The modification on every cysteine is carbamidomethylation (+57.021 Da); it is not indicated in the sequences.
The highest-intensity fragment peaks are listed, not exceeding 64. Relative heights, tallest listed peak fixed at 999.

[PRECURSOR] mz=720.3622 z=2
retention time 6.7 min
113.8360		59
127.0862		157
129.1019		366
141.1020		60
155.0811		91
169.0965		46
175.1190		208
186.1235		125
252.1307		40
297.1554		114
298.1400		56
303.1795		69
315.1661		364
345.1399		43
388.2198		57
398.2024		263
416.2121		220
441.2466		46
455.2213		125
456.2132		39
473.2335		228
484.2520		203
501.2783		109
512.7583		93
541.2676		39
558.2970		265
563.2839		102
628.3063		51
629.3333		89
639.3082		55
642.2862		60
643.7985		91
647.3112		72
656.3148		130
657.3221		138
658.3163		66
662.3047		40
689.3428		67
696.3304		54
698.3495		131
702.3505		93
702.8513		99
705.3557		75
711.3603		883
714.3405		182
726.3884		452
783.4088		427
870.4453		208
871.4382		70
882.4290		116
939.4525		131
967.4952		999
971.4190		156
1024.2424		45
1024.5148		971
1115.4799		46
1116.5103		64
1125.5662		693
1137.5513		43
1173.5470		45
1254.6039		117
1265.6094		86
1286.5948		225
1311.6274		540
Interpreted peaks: y1 +R = 175.1190, y3 +GA = 303.1795, y5 +PT = 501.2783, y6 +G = 558.2970, y7 +A = 629.3333, y8 +P = 726.3884, y9 +G = 783.4088, y10 +S = 870.4453, y11 +P = 967.4952, y11++ = 484.2520, y12 +G = 1024.5148, y12++ = 512.7583, y13 +T = 1125.5662, y13++ = 563.2839, y14 +E = 1254.6039, y15 +G = 1311.6274, y15++ = 656.3148, b2 +KG = 186.1235, b3 +E = 315.1661, b4 +T = 416.2121, b5 +G = 473.2335, b7 +PS = 657.3221, b8 +G = 714.3405, b10 +PA = 882.4290, b11 +G = 939.4525, b13 +PT = 1137.5513, b15 +GA = 1265.6094, y6-NH3 = 541.2676, y15-H2O++ = 647.3112, b2-NH3 = 169.0965, b3-H2O = 297.1554, b3-NH3 = 298.1400, b4-H2O = 398.2024, b5-H2O = 455.2213, b5-NH3 = 456.2132, b7-H2O = 639.3082, b8-H2O = 696.3304, a4 = 388.2198, precursor-H2O++ = 711.3603, int GP-CO = 127.0862, int GP = 155.0811, int GETG = 345.1399
Possible sequences: {"KGETGPSGPAGPTGAR": 0.99}
Mods: none
Molecular formula: C59H98N20O22
Calculated mass: 1438.7165 Da
Error: -4.6 ppm
Bonds covered: 13 of 15
Protein match: Collagen alpha-1(I) chain (Col1a1, P02454)
Position in protein: 770-785
Organism: Rattus norvegicus
Specificity: one end was not made by the enzyme

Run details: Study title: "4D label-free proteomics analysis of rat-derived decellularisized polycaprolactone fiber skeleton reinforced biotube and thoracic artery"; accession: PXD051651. The sample under study is from Rattus norvegicus. Sample conditions: material: decellularized polycaprolactone fiber reinforced biotube. Enzymatic digestion was performed using trypsin. The measurements used Orbitrap Fusion as the mass spectrometer and HCD for fragmentation.